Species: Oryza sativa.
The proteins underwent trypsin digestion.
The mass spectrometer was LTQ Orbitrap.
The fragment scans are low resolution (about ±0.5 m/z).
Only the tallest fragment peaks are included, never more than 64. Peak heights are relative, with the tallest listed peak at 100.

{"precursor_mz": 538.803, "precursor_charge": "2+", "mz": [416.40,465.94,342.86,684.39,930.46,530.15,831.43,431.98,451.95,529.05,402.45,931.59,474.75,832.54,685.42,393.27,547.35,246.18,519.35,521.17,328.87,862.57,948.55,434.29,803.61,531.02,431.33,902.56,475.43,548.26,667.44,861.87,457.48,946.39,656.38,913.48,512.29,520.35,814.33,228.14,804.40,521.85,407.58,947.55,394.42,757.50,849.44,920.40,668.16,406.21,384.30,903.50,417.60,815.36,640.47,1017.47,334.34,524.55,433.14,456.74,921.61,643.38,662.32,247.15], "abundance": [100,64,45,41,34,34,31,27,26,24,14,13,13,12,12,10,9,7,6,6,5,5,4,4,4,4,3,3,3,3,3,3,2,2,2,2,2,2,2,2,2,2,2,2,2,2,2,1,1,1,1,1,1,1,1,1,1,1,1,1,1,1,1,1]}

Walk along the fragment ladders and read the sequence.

Given a precursor m/z of 538.803 and a charge of 2+, the neutral mass equals 1075.591 Da.

b series from the N-terminal end, starting value H+ (1.007):
b? 434.29: +433.28 = a gap (residues unknown)
b? 547.35: +113.06 = L/I
b? 684.39: +137.04 = H
b? 831.43: +147.04 = F
b? 930.46: +99.03 = V
Subtract the last b ion from the whole peptide (MH+, less water): 128.13 = K/Q

What the steps support is [433.28 Da]LHFV(K/Q); they leave the rest open. L = Leu or Ile.

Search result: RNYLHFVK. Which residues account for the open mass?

433.28 Da is RNY, whose residues add up to 433.207.
The whole peptide comes to 1075.593 Da, against 1075.591 measured.

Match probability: 98%
Fragment annotation:
246.18: y2
393.27: y3
434.29: b3
547.35: b4
684.39: b5
342.86: b5++
831.43: b6
416.40: b6++
930.46: b7
465.94: b7++
512.29: y4-H2O
667.44: b5-NH3
913.48: b7-NH3
519.35: a4
656.38: a5
530.15: precursor-H2O++
394.42: y3 13C
548.26: b4 13C
685.42: b5 13C
832.54: b6 13C
931.59: b7 13C